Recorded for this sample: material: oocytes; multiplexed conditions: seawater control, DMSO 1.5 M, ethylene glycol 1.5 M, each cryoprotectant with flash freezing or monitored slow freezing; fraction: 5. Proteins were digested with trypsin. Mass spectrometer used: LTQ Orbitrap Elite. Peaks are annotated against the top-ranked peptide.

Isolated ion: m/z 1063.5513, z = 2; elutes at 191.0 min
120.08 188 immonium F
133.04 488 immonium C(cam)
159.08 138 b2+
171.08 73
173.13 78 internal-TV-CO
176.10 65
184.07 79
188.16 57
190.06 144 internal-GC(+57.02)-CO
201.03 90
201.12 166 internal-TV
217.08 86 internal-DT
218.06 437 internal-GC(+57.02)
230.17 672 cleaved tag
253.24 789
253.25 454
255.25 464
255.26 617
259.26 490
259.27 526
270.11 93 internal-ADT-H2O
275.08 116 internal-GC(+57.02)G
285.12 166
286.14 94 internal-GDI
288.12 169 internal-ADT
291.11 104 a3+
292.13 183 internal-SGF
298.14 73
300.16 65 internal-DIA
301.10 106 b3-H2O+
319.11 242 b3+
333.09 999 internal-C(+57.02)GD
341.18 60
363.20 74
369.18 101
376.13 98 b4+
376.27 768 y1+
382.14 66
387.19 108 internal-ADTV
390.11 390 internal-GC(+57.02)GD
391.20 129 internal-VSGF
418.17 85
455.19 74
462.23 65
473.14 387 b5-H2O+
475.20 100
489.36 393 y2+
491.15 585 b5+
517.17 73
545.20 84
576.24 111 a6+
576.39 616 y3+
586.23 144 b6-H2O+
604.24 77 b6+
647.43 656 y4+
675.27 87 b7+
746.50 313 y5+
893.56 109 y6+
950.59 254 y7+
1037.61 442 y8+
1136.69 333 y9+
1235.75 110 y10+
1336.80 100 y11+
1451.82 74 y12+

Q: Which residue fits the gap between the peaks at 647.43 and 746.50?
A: Observed difference: 99.07. Matching residue: valine (V). Residue mass: 99.07.

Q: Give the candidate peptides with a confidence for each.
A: TGC(+57.02)GDIADTVVSGFVASLK(+229.16)
Reliability: 0.99